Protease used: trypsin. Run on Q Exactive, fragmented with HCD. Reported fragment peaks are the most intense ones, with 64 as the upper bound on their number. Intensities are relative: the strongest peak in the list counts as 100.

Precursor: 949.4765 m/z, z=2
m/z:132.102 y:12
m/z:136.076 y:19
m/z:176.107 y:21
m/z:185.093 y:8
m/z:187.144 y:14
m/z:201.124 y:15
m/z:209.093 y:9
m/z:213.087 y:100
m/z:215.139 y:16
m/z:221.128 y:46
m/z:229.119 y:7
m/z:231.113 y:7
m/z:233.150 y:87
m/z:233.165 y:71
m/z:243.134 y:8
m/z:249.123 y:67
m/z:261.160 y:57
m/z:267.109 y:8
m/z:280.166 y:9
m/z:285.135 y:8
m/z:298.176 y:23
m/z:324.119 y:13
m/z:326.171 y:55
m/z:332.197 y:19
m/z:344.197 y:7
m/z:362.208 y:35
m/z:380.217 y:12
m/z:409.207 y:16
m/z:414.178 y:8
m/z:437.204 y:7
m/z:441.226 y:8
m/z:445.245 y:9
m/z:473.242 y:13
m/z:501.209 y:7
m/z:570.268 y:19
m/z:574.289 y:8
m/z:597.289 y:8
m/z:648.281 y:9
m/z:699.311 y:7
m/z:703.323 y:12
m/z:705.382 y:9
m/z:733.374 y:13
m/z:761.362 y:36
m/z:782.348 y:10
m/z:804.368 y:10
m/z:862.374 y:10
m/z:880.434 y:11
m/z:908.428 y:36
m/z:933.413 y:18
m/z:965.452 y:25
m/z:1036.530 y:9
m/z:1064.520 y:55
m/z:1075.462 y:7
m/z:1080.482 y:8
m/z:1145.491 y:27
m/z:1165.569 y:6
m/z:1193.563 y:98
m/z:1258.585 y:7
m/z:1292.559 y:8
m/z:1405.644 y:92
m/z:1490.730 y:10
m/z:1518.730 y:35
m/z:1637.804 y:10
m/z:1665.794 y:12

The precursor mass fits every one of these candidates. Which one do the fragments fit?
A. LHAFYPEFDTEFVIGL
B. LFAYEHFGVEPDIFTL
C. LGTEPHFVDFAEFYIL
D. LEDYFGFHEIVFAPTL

LFAYEHFGVEPDIFTL, candidate B. The matched b and y ions number 1 for A, 16 for B, 2 for C and 4 for D.

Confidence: 99%
Fragment assignments:
- 132.102: y1
- 136.076: imm(Y)
- 185.093: internal-PD-CO
- 201.124: internal-VE-CO
- 213.087: internal-PD
- 215.139: y2-H2O
- 221.128: internal-FT-CO
- 229.119: internal-VE
- 231.113: internal-FT-H2O
- 233.150: y2
- 233.165: a2
- 249.123: internal-FT
- 261.160: b2
- 267.109: internal-EH
- 285.135: internal-HF
- 326.171: internal-VEP
- 332.197: b3
- 362.208: y3-H2O
- 380.217: y3
- 414.178: internal-EHF
- 441.226: internal-HFGV
- 473.242: internal-PDIF
- 501.209: internal-AYEH
- 574.289: internal-PDIFT
- 597.289: b10(2+)
- 703.323: b12(2+)
- 705.382: y6
- 761.362: b6
- 880.434: a7
- 908.428: b7
- 965.452: b8
- 1036.530: a9
- 1064.520: b9
- 1165.569: a10
- 1193.563: b10
- 1405.644: b12
- 1490.730: a13
- 1518.730: b13
- 1637.804: a14
- 1665.794: b14